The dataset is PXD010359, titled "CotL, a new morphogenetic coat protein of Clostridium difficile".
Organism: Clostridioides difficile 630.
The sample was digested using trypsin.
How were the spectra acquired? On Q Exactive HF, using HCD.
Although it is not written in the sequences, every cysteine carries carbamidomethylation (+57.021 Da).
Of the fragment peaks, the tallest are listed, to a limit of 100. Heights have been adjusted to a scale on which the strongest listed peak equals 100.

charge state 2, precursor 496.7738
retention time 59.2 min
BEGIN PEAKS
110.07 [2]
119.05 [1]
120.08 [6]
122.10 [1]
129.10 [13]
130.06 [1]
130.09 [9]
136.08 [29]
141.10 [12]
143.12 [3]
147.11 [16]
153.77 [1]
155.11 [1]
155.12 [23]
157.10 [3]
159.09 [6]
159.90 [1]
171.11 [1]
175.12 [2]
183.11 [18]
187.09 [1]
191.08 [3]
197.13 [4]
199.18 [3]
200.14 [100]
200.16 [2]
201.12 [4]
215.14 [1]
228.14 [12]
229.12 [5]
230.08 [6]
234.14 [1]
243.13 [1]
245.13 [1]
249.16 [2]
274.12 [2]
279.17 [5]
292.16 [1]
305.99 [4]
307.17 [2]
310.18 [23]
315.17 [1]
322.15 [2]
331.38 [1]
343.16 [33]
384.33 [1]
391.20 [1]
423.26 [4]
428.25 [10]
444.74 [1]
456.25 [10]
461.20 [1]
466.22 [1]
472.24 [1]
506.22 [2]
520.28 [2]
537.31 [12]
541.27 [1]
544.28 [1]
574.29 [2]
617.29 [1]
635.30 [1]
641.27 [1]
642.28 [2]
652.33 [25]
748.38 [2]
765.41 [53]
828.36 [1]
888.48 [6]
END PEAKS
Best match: NIIDNLYK (confident, 99%)
Modifications: none; Calculated monoisotopic mass: 991.5338 Da; Error: -0.8 ppm; Share of listed intensity explained: 72%; Backbone bonds with an ion: 6 of 7; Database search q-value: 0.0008; Source protein: Glycerophosphotransferase (CD630_27750, Q183L4); Species: Clostridioides difficile; Precursor neutral mass: 991.533 Da; Residues the ladder does not order: N1-I2
Annotation:
- 129.10: y1-18
- 130.09: y1-17
- 136.08: immonium Y
- 147.11: y1
- 200.14: a2
- 201.12: ID-28 internal
- 228.14: b2
- 229.12: ID internal
- 230.08: DN internal
- 292.16: y2-18
- 310.18: y2
- 343.16: IDN internal
- 391.20: NLY internal
- 423.26: y3
- 428.25: a4
- 456.25: b4
- 506.22: DNLY internal
- 520.28: y4-17
- 537.31: y4
- 635.30: y5-17
- 652.33: y5
- 748.38: y6-17
- 765.41: y6